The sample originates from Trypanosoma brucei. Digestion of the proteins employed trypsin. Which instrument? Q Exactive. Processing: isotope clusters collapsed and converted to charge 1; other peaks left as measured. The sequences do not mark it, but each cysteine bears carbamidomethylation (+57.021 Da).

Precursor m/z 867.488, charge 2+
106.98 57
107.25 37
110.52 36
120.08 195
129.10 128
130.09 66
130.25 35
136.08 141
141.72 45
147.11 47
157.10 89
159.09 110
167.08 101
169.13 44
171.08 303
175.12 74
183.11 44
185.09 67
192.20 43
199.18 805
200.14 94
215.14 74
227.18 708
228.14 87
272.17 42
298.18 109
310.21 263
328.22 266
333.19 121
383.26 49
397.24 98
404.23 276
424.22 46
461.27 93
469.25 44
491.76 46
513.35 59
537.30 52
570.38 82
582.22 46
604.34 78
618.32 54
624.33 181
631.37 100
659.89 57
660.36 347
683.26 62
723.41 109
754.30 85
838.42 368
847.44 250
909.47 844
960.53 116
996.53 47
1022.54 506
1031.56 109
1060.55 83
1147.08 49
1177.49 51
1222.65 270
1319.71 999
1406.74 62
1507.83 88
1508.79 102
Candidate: LLTSPSLLADVYGGLSK - firm
Modified residues: none | Calculated mass: 1732.9611 Da | Backbone bonds with an ion: 11 of 16 | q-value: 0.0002 | Species: Trypanosoma brucei | Neutral mass: 1732.961 Da | Stretches of unproven order: S6-L7, G13-S16
Peak assignments: 129.10 (y1-H2O), 130.09 (y1-NH3), 136.08 (imm(Y)), 147.11 (y1), 157.10 (SP-CO internal), 167.08 (SP-H2O internal), 185.09 (SP internal), 199.18 (a2), 215.14 (LT internal), 227.18 (b2), 228.14 (GGL internal), 298.18 (PSL internal), 310.21 (b3-H2O), 328.22 (b3), 397.24 (b4-H2O), 461.27 (y5), 624.33 (y6), 660.36 (y13++), 723.41 (y7), 838.42 (y8), 909.47 (y9), 1022.54 (y10), 1222.65 (y12), 1319.71 (y13), 1406.74 (y14)